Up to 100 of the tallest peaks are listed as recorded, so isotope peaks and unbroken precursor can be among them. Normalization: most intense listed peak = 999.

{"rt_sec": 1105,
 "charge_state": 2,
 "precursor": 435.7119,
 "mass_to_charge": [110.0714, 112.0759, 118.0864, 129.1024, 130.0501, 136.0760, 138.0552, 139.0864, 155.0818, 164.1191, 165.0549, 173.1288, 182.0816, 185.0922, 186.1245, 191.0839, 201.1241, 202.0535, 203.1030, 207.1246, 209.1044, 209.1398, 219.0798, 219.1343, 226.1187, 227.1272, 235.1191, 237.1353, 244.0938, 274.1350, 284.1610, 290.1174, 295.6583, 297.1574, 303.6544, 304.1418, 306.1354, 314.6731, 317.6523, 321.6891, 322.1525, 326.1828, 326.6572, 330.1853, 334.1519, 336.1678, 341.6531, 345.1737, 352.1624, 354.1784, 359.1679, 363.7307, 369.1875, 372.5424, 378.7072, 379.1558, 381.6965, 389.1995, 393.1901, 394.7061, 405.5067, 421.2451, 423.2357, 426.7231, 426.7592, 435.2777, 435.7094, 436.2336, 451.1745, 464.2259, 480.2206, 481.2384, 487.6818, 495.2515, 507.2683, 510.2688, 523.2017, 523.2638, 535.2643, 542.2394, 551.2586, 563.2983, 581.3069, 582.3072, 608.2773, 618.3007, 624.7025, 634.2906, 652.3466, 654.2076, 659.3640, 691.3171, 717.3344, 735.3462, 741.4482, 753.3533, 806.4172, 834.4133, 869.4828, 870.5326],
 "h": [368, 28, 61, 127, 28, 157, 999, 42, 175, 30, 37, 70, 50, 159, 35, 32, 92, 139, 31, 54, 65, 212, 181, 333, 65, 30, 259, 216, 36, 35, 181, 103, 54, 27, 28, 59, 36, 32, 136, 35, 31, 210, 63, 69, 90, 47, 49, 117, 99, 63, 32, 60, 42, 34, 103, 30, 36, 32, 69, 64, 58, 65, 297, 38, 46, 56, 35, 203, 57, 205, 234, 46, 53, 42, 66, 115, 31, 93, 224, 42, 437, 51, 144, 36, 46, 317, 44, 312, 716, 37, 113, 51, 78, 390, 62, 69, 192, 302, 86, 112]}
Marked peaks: 118.0864 (y1); 326.1828 (y3); 423.2357 (y4); 510.2688 (y5); 581.3069 (y6); 652.3466 (y7); 219.0798 (b2); 290.1174 (b3); 341.6531 (b7 2+); 563.2983 (y6-H2O); 155.0818 (b2-CH4SO); 226.1187 (b3-CH4SO); 297.1574 (b4-CH4SO); 481.2384 (b6-CH4SO); 618.3007 (b7-CH4SO); 191.0839 (a2); 435.7094 (p 2+); 304.1418 (SPH-H2O internal); 322.1525 (SPH internal); 393.1901 (ASPH internal); 110.0714 (Imm-H); 582.3072 (y6 isotope)
Proposed peptides:
1) AM[+15.9949]AASPHAV | high, 99%
Modifications: oxidation on M2 | Formula: C36H59N11O12S | Share of listed intensity explained: 27% | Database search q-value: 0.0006 | From protein: Heterogeneous nuclear ribonucleoprotein A0 (HNRNPA0, Q13151) | Species: Homo sapiens | Precursor neutral mass: 869.409 Da | Stretches of unproven order: A1-M2

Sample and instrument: The sample material stems from Homo sapiens. Note that the peptides were measured with no protease digestion. Instrument: Orbitrap Ascend.